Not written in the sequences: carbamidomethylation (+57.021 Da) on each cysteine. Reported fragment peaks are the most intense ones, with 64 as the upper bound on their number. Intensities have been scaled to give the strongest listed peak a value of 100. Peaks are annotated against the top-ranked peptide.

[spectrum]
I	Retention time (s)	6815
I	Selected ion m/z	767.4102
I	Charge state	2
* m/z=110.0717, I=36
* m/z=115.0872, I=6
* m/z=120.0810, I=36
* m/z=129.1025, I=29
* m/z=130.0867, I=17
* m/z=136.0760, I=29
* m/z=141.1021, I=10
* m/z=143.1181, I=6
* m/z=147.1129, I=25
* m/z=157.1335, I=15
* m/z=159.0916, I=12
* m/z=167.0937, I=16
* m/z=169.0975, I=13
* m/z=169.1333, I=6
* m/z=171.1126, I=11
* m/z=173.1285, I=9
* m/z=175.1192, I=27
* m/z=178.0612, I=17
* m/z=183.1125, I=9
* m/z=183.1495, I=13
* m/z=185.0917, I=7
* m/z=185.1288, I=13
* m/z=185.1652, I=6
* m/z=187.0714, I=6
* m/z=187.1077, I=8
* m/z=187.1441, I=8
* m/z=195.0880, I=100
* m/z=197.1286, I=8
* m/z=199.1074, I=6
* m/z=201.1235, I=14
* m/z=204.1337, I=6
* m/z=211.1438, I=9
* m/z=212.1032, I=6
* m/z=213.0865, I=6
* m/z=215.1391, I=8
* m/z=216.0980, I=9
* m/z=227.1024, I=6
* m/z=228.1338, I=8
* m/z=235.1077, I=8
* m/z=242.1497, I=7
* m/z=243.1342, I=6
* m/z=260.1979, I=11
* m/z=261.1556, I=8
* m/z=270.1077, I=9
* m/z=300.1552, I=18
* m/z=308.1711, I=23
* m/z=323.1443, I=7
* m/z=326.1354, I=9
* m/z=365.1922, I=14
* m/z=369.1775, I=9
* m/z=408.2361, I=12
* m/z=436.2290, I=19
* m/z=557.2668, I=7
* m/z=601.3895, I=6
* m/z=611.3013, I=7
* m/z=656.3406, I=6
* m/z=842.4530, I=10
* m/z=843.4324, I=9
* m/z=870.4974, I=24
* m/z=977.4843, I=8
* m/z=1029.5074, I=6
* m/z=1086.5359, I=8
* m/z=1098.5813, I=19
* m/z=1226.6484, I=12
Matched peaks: 147.11 is y1+ +K | 260.20 is y2+ +L | 601.39 is y5+ +VLE | 870.50 is y8+ +PGD | 1098.58 is y10+ +PM | 1226.65 is y12+ +GA | 195.09 is b2+ +GH | 308.17 is b3+ +I | 365.19 is b4+ +G | 436.23 is b5+ +A | 129.10 is y1-H2O+ | 130.09 is y1-NH3+ | 167.09 is a2+ | 408.24 is a5+ | 242.15 is internal IGA | 270.11 is internal PGD | 369.18 is internal PGDV | 611.30 is internal PGDVLE | 110.07 is H immonium
Interpretation: GHIGAPMPGDVLELK, confident, 99%
Mods: none
Theoretical neutral mass: 1532.8021 Da
Precursor error: +2.4 ppm
Explained intensity: 46%
Cleavages seen: 8 of 14
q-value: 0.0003
Species: Caenorhabditis elegans
Residues whose order the peaks leave open: G1-H2, P6-M7, P8-D10, V11-E13

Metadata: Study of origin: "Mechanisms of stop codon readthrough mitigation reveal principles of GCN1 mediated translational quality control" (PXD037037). Species listed for the study: Caenorhabditis elegans and Homo sapiens. For digestion, trypsin was used. Spectra were recorded on Q Exactive HF using HCD fragmentation.